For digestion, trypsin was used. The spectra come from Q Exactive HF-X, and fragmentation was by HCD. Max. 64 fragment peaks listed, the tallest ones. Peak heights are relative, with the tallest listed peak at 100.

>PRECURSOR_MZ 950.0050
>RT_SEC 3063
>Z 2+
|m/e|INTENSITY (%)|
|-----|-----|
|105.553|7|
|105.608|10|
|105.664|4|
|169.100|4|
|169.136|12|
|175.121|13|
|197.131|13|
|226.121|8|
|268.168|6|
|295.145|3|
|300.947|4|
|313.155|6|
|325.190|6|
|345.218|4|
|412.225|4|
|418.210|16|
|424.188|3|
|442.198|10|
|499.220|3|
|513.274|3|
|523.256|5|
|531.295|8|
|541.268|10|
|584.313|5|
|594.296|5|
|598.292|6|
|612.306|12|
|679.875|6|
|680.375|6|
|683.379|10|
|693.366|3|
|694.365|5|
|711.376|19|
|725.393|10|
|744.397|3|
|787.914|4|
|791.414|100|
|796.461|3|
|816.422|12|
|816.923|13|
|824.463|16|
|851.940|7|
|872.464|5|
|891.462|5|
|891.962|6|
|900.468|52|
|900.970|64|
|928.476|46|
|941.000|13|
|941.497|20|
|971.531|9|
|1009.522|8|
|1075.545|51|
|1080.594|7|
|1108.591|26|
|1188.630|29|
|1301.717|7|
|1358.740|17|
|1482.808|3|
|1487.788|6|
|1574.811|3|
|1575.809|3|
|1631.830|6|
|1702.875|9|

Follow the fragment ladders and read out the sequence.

In neutral form, the 2+ precursor at m/z 950.0050 has a mass of 1897.995 Da.

The y series goes from the C-terminus, and its starting value is water plus a proton (19.018):
y1 175.121: +156.103 = R
y(n) 418.210: +243.089 = perhaps D + Q, or E + N, or G + W (order unknown)
y(n) 531.295: +113.085 = L/I
y(n) 694.365: +163.070 = Y
y(n) 791.414: +97.049 = P
y(n) 928.476: +137.062 = H
y(n) 1075.545: +147.069 = F
y(n) 1188.630: +113.085 = L/I
y(n) 1301.717: +113.087 = L/I
y(n) 1358.740: +57.023 = G
y(n) 1487.788: +129.048 = E
y(n) 1574.811: +87.023 = S
y(n) 1631.830: +57.019 = G
y(n) 1702.875: +71.045 = A
Difference between MH+ and the last y ion: 196.13 = perhaps P + V (order unknown)

b series, reading in from the N-terminus, initial value a proton (1.007):
b2 197.131: +196.124 = perhaps P + V (order unknown)
b3 268.168: +71.037 = A
b4 325.190: +57.022 = G
b5 412.225: +87.035 = S
b6 541.268: +129.043 = E
b7 598.292: +57.024 = G
b8 711.376: +113.084 = L/I
b9 824.463: +113.087 = L/I
b10 971.531: +147.068 = F
b11 1108.591: +137.060 = H

Combined: <196.124>AGSEGLLFHPYL<243.089>R. These steps give only the mass of each gap. Leu and Ile weigh the same, so both are written L.

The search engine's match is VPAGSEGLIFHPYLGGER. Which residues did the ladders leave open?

- VP: calculated 196.121, observed 196.124
- GGE: calculated 243.086, observed 243.089
The peptide's calculated mass is 1897.969 Da.

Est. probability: 99%
Fragment matches: int PA (169.100), a2+ (169.136), y1+ (175.121), b2+ (197.131), int PAG (226.121), b3+ (268.168), int PAGS (313.155), b4+ (325.190), b5+ (412.225), y4+ (418.210), int PAGSE (442.198), int PAGSEG (499.220), a6+ (513.274), b6-H2O+ (523.256), y5+ (531.295), b6+ (541.268), b7+ (598.292), y12++ (679.875), y12++ iso1 (680.375), a8+ (683.379), b8-H2O+ (693.366), y6+ (694.365), b8+ (711.376), y13++ (744.397), y14++ (787.914), y7+ (791.414), a9+ (796.461), y15++ (816.422), y15++ iso1 (816.923), b9+ (824.463), y16++ (851.940), y17-H2O++ (891.462), y17-NH3++ (891.962), y17++ (900.468), y17++ iso1 (900.970), y8+ (928.476), precursor-H2O++ (941.000), precursor-NH3++ (941.497), b10+ (971.531), y9+ (1075.545), a11+ (1080.594), b11+ (1108.591), y10+ (1188.630), y11+ (1301.717), y12+ (1358.740), y13+ (1487.788), y14+ (1574.811), y14+ iso1 (1575.809), y15+ (1631.830), y16+ (1702.875)